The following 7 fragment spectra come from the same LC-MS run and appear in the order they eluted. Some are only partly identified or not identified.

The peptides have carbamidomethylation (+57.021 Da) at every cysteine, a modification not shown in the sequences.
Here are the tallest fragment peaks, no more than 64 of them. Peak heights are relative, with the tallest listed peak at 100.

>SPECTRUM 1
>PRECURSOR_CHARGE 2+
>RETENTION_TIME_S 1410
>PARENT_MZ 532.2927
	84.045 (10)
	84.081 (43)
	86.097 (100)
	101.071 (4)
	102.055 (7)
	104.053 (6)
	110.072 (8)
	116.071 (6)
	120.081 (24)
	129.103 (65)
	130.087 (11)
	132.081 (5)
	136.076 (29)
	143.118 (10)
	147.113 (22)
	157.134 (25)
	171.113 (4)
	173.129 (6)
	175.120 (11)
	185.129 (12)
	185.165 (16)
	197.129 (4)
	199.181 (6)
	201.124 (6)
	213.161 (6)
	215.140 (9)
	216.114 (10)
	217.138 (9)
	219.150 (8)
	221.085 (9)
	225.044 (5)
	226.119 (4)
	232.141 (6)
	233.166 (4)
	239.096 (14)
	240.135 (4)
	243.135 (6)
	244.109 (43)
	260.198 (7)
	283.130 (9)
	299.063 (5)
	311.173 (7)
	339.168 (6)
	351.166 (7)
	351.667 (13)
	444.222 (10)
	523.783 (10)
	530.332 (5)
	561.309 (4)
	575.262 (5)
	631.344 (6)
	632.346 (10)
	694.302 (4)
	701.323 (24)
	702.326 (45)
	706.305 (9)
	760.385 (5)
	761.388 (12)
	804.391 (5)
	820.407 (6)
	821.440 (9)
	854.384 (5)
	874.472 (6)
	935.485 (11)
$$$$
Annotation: 84.045 -> imm(E-H2O); 84.081 -> imm(K-NH3); 86.097 -> imm(L/I); 102.055 -> imm(E); 120.081 -> imm(F); 129.103 -> y1-H2O; 130.087 -> y1-NH3; 147.113 -> y1; 226.119 -> b2-NH3; 260.198 -> y2; 444.222 -> b4-NH3; 523.783 -> p-NH3²⁺; 804.391 -> b7; 821.440 -> y7; 935.485 -> y8
Sequence: KNAFDEVLK (confident)
Mass error: -0.1 ppm
Matched intensity: 41%
Bonds covered: 4 of 8

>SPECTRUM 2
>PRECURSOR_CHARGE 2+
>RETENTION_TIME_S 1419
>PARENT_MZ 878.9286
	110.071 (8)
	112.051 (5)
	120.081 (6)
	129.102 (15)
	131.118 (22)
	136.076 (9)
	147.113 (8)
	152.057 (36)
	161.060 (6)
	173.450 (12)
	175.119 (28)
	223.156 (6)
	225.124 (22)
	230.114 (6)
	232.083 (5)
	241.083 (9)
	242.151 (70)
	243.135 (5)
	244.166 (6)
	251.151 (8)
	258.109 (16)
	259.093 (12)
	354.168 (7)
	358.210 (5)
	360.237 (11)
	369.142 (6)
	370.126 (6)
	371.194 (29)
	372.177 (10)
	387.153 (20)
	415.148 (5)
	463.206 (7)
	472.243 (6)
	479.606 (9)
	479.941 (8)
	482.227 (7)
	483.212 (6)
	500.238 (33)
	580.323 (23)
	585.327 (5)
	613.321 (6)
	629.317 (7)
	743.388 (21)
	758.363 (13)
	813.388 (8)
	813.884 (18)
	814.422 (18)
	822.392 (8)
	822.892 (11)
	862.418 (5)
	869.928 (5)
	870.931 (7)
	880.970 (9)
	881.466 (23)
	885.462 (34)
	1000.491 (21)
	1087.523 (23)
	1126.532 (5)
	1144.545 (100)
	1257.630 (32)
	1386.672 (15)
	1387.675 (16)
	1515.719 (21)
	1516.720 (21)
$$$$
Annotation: 136.076 -> imm(Y); 175.119 -> y1; 225.124 -> b2-NH3; 230.114 -> QE-CO internal; 241.083 -> EE-H2O internal; 242.151 -> b2; 243.135 -> EL internal; 258.109 -> QE internal; 259.093 -> EE internal; 354.168 -> b3-NH3; 360.237 -> y3; 369.142 -> QEE-H2O internal; 371.194 -> b3; 372.177 -> EEL internal; 387.153 -> QEE internal; 472.243 -> a4; 482.227 -> b4-H2O; 483.212 -> b4-NH3; 500.238 -> b4; 580.323 -> y5; 585.327 -> a5; 613.321 -> b5; 629.317 -> y12²⁺; 743.388 -> y6; 758.363 -> y14²⁺; 813.388 -> y15-H2O²⁺; 813.884 -> y15-NH3²⁺; 814.422 -> y7; 822.392 -> y15²⁺; 822.892 -> y15²⁺ 13C; 869.928 -> p-H2O²⁺; 885.462 -> y8; 1000.491 -> y9; 1087.523 -> y10; 1126.532 -> y11-H2O; 1144.545 -> y11; 1257.630 -> y12; 1386.672 -> y13; 1387.675 -> y13 13C; 1515.719 -> y14; 1516.720 -> y14 13C
Sequence: IQEELGSDAAYGYGKR (confident)
Mass error: -0.1 ppm
Matched intensity: 77%
Bonds covered: 13 of 15

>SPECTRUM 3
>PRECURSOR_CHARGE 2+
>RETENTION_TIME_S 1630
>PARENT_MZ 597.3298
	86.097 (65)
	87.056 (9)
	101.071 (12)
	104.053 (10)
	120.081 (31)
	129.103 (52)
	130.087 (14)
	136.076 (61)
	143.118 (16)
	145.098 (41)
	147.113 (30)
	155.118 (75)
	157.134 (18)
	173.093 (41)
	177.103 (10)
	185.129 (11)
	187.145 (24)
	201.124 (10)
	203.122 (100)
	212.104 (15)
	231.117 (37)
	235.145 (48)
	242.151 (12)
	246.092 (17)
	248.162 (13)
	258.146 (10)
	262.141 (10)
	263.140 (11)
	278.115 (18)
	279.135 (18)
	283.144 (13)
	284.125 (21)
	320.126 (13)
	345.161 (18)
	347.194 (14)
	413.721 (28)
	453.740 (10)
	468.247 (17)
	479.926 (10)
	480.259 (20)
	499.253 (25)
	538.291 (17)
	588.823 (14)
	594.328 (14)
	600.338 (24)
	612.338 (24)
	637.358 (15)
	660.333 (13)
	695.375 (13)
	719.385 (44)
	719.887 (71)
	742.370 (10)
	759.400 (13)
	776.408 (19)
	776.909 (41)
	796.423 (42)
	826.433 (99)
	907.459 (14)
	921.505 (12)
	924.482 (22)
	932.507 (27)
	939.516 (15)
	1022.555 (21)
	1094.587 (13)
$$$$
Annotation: 86.097 -> imm(L/I); 87.056 -> imm(N); 101.071 -> imm(Q); 129.103 -> a2; 130.087 -> y1-NH3; 136.076 -> imm(Y); 147.113 -> y1; 248.162 -> y2; 453.740 -> y8-H2O²⁺; 468.247 -> y4; 588.823 -> p-NH3²⁺; 695.375 -> y6; 796.423 -> y7; 907.459 -> y8-NH3; 924.482 -> y8; 1094.587 -> y10
Sequence: VGLQTNLGYTK (confident)
Mass error: -0.1 ppm
Matched intensity: 25%
Bonds covered: 7 of 10

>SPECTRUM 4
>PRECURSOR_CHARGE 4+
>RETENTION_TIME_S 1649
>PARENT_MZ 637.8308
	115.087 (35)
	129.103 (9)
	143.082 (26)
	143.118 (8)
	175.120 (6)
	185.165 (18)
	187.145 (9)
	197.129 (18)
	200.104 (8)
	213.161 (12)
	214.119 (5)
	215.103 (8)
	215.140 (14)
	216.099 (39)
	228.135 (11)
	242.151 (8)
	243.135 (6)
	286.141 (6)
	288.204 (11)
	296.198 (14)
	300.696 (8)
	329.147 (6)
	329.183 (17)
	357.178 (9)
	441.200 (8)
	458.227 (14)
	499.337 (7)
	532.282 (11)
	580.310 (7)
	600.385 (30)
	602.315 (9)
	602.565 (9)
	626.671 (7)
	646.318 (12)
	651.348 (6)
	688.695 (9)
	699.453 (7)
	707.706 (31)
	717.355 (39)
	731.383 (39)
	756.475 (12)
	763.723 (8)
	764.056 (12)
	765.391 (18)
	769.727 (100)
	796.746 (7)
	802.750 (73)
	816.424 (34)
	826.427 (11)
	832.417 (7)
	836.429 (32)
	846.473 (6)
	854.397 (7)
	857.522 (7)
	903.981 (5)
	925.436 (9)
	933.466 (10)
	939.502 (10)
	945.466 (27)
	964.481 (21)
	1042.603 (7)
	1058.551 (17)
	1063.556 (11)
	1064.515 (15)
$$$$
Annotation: 115.087 -> a2; 129.103 -> y1-H2O; 143.082 -> b2; 215.103 -> VD internal; 242.151 -> b3; 286.141 -> AVD internal; 300.696 -> y5²⁺; 329.183 -> a4; 357.178 -> b4; 499.337 -> y4; 600.385 -> y5; 602.315 -> y22⁴⁺; 602.565 -> y22⁴⁺ 13C; 626.671 -> y17³⁺; 688.695 -> y18³⁺; 699.453 -> y6; 707.706 -> y19³⁺; 731.383 -> y20³⁺; 756.475 -> y7; 769.727 -> y21³⁺; 802.750 -> y22³⁺; 826.427 -> y23³⁺; 846.473 -> y15²⁺; 857.522 -> y8; 903.981 -> y16²⁺; 925.436 -> b18²⁺; 939.502 -> y17²⁺; 1042.603 -> y10
Sequence: AAVDAGWADHDRQIGQTGVTVRPK (confident)
Mass error: -0.1 ppm
Matched intensity: 50%
Bonds covered: 15 of 23

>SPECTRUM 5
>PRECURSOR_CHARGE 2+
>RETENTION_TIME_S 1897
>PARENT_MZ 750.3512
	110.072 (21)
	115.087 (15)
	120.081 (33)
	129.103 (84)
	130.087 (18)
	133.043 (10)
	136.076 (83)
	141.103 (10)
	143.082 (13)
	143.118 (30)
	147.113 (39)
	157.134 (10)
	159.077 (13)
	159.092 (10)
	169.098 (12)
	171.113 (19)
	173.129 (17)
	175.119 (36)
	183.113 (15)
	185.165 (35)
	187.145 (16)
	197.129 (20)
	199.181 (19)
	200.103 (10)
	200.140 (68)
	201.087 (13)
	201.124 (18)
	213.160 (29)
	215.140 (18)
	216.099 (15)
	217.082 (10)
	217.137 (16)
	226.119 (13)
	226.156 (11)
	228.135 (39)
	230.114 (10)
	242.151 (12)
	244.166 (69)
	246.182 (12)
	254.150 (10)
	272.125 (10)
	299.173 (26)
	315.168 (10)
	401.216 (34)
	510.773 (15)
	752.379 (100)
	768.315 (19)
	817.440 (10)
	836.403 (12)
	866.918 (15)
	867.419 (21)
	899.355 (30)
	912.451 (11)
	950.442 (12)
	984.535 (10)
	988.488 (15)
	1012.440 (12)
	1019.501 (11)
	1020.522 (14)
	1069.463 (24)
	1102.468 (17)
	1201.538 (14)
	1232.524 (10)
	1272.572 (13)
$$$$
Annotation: 175.119 -> y1; 200.140 -> a2; 228.135 -> b2; 299.173 -> b3; 401.216 -> y3; 1102.468 -> y9; 1201.538 -> y10; 1272.572 -> y11
Sequence: NIAVDDNEIDPER (probable)
Mass error: -1.4 ppm
Matched intensity: 17%
Bonds covered: 5 of 12

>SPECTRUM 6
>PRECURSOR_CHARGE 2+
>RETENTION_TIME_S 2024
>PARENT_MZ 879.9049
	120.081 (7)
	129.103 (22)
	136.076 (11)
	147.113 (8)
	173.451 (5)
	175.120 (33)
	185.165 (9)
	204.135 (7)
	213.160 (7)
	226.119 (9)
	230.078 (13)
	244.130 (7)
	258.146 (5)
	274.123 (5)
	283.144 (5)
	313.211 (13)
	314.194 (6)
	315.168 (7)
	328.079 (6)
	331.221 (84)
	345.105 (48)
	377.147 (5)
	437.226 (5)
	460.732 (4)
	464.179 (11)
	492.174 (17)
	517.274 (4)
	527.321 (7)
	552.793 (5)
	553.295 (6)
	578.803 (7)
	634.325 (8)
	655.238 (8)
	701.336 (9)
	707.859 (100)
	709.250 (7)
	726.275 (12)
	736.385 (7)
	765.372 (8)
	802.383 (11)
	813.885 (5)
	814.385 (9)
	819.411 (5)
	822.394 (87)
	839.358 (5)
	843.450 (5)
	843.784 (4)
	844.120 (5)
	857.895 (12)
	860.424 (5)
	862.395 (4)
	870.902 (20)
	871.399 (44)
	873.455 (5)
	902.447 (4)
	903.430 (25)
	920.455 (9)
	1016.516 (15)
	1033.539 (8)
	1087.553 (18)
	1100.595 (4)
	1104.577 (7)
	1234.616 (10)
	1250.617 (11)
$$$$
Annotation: 120.081 -> imm(F); 136.076 -> imm(Y); 175.120 -> y1; 230.078 -> b2; 313.211 -> y2-H2O; 314.194 -> y2-NH3; 328.079 -> b3-NH3; 331.221 -> y2; 345.105 -> b3; 377.147 -> NDF internal; 460.732 -> y8²⁺; 464.179 -> a4; 492.174 -> b4; 517.274 -> y9²⁺; 552.793 -> y10²⁺; 553.295 -> y10²⁺ 13C; 634.325 -> y11²⁺; 655.238 -> b5; 701.336 -> y6-NH3; 707.859 -> y12²⁺; 709.250 -> b6-NH3; 726.275 -> b6; 765.372 -> y13²⁺; 802.383 -> y7-NH3; 813.885 -> y14-NH3²⁺; 814.385 -> y14-NH3²⁺ 13C; 819.411 -> y7; 822.394 -> y14²⁺; 839.358 -> b7; 870.902 -> p-H2O²⁺; 871.399 -> p-NH3²⁺; 902.447 -> y8-H2O; 903.430 -> y8-NH3; 920.455 -> y8; 1016.516 -> y9-NH3; 1033.539 -> y9; 1087.553 -> y10-NH3; 1104.577 -> y10; 1250.617 -> y11-NH3
Sequence: DNDFYALTTGQSDRR (confident)
Mass error: -0.9 ppm
Matched intensity: 80%
Bonds covered: 10 of 14

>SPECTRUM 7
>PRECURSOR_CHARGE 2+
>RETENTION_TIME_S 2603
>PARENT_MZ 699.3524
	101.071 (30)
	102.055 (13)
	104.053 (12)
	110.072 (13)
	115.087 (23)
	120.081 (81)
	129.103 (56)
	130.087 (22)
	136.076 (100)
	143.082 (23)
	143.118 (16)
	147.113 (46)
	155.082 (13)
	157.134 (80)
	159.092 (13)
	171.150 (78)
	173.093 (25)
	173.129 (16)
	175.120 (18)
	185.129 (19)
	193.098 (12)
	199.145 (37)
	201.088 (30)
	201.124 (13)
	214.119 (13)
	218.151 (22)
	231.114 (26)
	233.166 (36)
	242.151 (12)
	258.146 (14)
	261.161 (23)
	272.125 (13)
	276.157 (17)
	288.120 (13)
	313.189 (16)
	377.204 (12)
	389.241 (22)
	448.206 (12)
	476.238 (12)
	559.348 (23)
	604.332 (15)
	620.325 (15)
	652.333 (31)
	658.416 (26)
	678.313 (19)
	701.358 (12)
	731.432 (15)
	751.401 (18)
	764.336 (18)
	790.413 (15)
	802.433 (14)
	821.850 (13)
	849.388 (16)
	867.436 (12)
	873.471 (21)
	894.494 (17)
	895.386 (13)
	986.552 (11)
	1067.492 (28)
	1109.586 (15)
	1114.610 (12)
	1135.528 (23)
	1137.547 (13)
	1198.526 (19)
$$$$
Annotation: 102.055 -> imm(E); 104.053 -> imm(M); 120.081 -> imm(F); 129.103 -> y1-H2O; 130.087 -> y1-NH3; 147.113 -> y1; 233.166 -> a2; 261.161 -> b2; 849.388 -> y8-NH3; 1137.547 -> y11
Sequence: LFAAETAMDVTTK (possible)

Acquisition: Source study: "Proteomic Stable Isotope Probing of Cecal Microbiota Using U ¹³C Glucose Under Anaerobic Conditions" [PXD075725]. Experimental condition: organism: mouse cecal microbiota; treatment: 100% U-13C glucose labelling; medium: deoxygenated M9 medium with 0.3 g/L sodium thioglycolate; setting: anaerobic incubation. The proteins underwent trypsin digestion. Instrument used: Orbitrap Fusion Lumos. Fragmentation used: HCD.